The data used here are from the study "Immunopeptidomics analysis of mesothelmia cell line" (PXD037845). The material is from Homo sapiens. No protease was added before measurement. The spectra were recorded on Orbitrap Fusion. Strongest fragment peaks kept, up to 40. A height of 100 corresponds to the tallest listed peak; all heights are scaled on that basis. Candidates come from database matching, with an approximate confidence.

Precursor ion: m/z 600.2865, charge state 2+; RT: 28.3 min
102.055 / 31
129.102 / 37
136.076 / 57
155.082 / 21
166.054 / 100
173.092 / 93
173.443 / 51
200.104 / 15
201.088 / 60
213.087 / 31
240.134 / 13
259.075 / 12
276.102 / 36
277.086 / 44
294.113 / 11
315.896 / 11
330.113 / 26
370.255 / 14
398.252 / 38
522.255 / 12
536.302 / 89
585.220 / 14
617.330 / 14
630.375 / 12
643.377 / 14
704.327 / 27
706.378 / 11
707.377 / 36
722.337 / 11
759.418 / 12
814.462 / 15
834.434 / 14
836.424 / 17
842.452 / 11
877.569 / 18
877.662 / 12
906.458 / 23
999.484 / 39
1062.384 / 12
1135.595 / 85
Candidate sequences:
  AEYEKTIAQM(ox) - confident
Modifications: oxidation on M10; Chemical formula: C51H82N12O19S; Theoretical neutral mass: 1198.5540 Da; Precursor mass error: +3.7 ppm; Share of listed intensity explained: 52%; Observed mass: 1198.558 Da; Residues the ladder does not order: A1-E2, K5-T6, I7-A8
Ions assigned: [(166.05, "y1"), (294.11, "y2"), (707.38, "y6"), (836.42, "y7"), (999.48, "y8"), (201.09, "b2"), (722.34, "b6"), (906.46, "b8"), (276.10, "y2-H2O"), (277.09, "y2-NH3"), (643.38, "y6-CH4SO"), (704.33, "b6-H2O"), (173.09, "a2"), (200.10, "int(AQ)"), (522.26, "int(YEKT)"), (102.06, "imm(E)"), (136.08, "imm(Y)")]